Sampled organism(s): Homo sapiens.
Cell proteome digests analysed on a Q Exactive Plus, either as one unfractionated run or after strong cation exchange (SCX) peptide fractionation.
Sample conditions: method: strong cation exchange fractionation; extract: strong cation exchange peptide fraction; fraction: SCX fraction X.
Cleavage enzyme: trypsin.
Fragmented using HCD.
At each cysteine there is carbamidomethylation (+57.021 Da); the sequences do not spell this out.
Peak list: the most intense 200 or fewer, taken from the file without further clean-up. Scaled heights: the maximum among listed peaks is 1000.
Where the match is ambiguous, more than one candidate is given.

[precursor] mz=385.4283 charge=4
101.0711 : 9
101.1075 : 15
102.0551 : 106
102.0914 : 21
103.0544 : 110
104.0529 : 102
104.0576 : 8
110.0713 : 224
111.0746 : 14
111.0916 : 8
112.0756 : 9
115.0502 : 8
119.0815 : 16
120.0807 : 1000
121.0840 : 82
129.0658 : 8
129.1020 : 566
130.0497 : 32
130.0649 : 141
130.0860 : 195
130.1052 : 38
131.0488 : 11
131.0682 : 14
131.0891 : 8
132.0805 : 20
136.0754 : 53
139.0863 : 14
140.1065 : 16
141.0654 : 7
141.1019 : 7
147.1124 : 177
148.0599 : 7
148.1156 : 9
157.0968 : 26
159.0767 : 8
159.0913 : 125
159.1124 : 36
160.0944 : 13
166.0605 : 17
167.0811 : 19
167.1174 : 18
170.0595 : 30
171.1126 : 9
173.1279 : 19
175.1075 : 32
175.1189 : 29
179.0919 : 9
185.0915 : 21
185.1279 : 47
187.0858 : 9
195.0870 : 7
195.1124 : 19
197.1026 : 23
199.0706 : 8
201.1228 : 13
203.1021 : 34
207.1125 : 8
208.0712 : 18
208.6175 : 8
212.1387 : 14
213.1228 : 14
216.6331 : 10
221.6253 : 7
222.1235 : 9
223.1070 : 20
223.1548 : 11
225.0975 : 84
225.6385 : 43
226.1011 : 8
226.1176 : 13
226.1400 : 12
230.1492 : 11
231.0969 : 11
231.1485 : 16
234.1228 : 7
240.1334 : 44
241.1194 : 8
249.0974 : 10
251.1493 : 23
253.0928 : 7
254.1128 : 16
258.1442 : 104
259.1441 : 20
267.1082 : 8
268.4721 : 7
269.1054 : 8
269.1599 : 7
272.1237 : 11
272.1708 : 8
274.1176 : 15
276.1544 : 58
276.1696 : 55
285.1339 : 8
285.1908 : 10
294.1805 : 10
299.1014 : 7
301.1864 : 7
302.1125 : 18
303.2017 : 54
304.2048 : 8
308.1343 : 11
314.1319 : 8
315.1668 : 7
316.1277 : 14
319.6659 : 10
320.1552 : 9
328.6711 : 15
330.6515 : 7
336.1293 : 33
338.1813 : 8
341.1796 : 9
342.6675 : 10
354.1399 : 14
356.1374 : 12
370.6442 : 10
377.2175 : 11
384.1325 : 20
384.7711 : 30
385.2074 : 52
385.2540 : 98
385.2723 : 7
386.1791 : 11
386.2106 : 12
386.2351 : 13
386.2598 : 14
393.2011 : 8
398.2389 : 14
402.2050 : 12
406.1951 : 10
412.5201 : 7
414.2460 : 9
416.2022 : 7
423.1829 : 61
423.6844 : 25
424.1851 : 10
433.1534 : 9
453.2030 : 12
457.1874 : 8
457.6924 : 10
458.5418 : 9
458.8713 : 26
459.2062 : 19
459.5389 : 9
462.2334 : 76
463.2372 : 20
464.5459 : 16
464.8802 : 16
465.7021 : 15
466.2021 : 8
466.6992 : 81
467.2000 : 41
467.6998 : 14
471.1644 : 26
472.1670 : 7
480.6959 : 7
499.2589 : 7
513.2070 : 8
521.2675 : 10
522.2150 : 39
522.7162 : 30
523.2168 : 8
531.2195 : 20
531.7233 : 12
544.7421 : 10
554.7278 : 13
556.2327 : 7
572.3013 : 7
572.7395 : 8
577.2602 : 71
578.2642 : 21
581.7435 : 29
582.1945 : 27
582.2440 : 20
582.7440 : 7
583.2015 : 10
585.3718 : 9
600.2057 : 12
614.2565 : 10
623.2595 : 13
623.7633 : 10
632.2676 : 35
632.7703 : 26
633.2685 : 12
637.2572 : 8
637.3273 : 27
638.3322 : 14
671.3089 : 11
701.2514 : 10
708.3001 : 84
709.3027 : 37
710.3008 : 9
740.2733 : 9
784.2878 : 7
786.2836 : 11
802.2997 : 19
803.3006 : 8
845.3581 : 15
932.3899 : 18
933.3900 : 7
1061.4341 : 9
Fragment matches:
| m/z | ion |
|---|---|
| 147.1124 | y1 +K |
| 276.1544 | y2 +E |
| 462.2334 | y3 +W |
| 577.2602 | y4 +D |
| 708.3001 | y5 +M |
| 845.3581 | y6 +H |
| 423.1829 | y6^2 |
| 932.3899 | y7 +S |
| 466.6992 | y7^2 |
| 1061.4341 | y8 +E |
| 531.2195 | y8^2 |
| 581.7435 | y9^2 +T |
| 464.5459 | y11^3 +KT |
| 276.1696 | b2 +FK |
| 377.2175 | b3 +T |
| 416.2022 | b7^2 |
| 129.1020 | y1-18 |
| 130.0860 | y1-17 |
| 258.1442 | y2-18 |
| 223.1070 | y3-17^2 |
| 457.6924 | y7-18^2 |
| 522.2150 | y8-18^2 |
| 572.7395 | y9-18^2 |
| 259.1441 | b2-17 |
| 175.1075 | internal TT-28 |
| 185.0915 | internal TT-18 |
| 197.1026 | internal SH-28 |
| 203.1021 | internal TT |
| 212.1387 | internal KT-18 |
| 225.0975 | internal SH |
| 230.1492 | internal KT |
| 231.0969 | internal TE |
| 269.1054 | internal HM |
| 274.1176 | internal DW-28 |
| 302.1125 | internal DW |
| 316.1277 | internal WE |
| 336.1293 | internal ESH-18 |
| 354.1399 | internal ESH |
| 356.1374 | internal SHM |
| 384.1325 | internal HMD |
| 433.1534 | internal MDW |
| 471.1644 | internal SHMD |
| 101.1075 | imm. K |
| 102.0551 | imm. E |
| 104.0529 | imm. M |
| 110.0713 | imm. H |
| 120.0807 | imm. F |
| 159.0913 | imm. W |
| 111.0746 | imm. H+i |
| 121.0840 | imm. F+i |
| 148.1156 | y1+i |
| 160.0944 | imm. W+i |
| 226.1011 | internal SH+i |
| 423.6844 | y6^2+i |
| 424.1851 | y6^2+2i |
| 463.2372 | y3+i |
| 464.8802 | y11^3+i |
| 467.2000 | y7^2+i |
| 467.6998 | y7^2+2i |
| 472.1670 | internal SHMD+i |
| 522.7162 | y8-18^2+i |
| 523.2168 | y8-18^2+2i |
| 531.7233 | y8^2+i |
| 578.2642 | y4+i |
| 582.2440 | y9^2+i |
| 582.7440 | y9^2+2i |
| 709.3027 | y5+i |
| 710.3008 | y5+2i |
| 933.3900 | y7+i |
Peptide candidates:
  FKTTESHMDWEK	99%
Modified residues: none | Chemical formula: C68H99N17O22S | Calculated monoisotopic mass: 1537.6871 Da | Backbone bonds with an ion: 11 of 11 | From protein: Nucleolar transcription factor 1 (UBTF, P17480) | Protein positions: 46-57 | Protein's organism: Homo sapiens | Order taken from the database: none